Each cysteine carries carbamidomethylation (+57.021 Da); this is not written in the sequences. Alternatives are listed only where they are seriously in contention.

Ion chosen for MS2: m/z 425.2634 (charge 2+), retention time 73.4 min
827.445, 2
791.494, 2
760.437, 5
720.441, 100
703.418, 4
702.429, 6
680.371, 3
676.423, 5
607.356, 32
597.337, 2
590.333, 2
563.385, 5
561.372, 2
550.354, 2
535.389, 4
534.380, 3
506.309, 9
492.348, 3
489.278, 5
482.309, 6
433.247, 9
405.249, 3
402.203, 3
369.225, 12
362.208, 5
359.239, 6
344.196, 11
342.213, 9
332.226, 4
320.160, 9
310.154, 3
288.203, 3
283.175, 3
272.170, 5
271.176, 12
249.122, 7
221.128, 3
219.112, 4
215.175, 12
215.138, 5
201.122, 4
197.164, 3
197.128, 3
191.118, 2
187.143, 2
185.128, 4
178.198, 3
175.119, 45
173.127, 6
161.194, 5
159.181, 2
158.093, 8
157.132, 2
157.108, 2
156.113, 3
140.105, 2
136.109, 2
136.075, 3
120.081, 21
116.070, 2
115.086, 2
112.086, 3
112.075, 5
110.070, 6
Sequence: [Dimethyl]-TLTFALR
Probability: 90%
Error: +0.3 ppm; Bond coverage: 6 of 6; Protein match: m7GpppX diphosphatase (Dcps, Q9DAR7); Protein's organism: Mus musculus; Observed mass: 848.512 Da; Stretches of unproven order: none
Assigned peaks: immonium R-NH3 = 112.086, immonium F = 120.081, y1-H2O = 157.108, int(AL-CO) = 157.132, y1-NH3 = 158.093, y1 = 175.119, int(AL) = 185.128, int(LT-CO) = 187.143, int(FA-CO) = 191.118, int(LT-H2O) = 197.128, int(LT) = 215.138, a2 = 215.175, int(FA) = 219.112, int(TF-CO) = 221.128, int(TF) = 249.122, y2-NH3 = 271.176, y2 = 288.203, int(TFA) = 320.160, y3-NH3 = 342.213, int(LTF-H2O) = 344.196, y3 = 359.239, int(LTF) = 362.208, int(LTFA) = 433.247, y4-NH3 = 489.278, y4 = 506.309, y5-NH3 = 590.333, y5 = 607.356, y6-H2O = 702.429, y6-NH3 = 703.418, y6 = 720.441

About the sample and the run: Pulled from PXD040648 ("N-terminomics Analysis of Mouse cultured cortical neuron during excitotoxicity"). The sample was obtained from Mus musculus. The study asks which neuronal proteins are proteolytically processed during glutamate-induced excitotoxicity, using N-terminomics (TAILS) on cultured mouse cortical neurons. Untreated neurons and neurons treated with 100 µM glutamate, with or without 20 µM calpeptin, for 30 or 240 min were differentially dimethyl-labelled and combined 1:1, in three biological replicates. These runs appear to be fractions of a calpeptin plus glutamate, 240 min, replicate 3 mix. RIPA lysates, acetone precipitation, reduction/alkylation, light/heavy formaldehyde dimethylation, 1:1 mixing, trypsin digestion, polyglycerol-aldehyde negative selection of N-terminal peptides (TAILS), SDB-RPS desalting, fractionation, LC-MS/MS on LTQ-Orbitrap. Conditions of this sample: strain: C57BL/6; material: primary cortical neurons (embryonic, 7 days in vitro); medium: neurobasal medium with B27; extract: N-terminal peptide enrichment (TAILS); fraction: fraction 2. Peptides were produced with trypsin as the protease. Spectra were acquired by HCD fragmentation; the instrument was LTQ Orbitrap.